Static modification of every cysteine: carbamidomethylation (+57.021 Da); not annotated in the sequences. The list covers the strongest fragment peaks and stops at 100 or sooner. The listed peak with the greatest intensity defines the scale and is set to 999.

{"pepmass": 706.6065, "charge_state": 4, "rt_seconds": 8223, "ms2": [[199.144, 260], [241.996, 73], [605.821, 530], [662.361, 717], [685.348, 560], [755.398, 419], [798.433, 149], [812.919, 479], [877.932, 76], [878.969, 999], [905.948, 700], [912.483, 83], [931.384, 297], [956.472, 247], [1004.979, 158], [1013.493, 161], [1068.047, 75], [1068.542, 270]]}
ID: LKEAGADINTGEDWIELDMHGKRPK
Assignment confidence: 0.90
PTMs: none
Molecular formula: C122H195N35O40S
Precursor error: -1.9 ppm
Backbone bonds with an ion: 8 of 24
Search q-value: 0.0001
Taxon: Pseudomonas putida
Measured neutral mass: 2822.397 Da
Residues the ladder does not order: L1-D7, G11-E12, E16-K25
Peak assignments:
605.821: y_10^2
662.361: y_11^2
755.398: y_12^2
812.919: y_13^2
905.948: y_15^2
956.472: y_16^2
1013.493: y_17^2
685.348: b_7
798.433: b_8
912.483: b_9
1004.979: y_17-NH3^2

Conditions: The biological material was derived from Pseudomonas putida KT2440. Sample details: strain: PaW85 (KT2440 isogenic); material: whole cells; genotype: truA deletion; medium: M9 glucose + casamino acids; time: mid-log phase. Enzyme: trypsin. Source instrument: LTQ Orbitrap XL.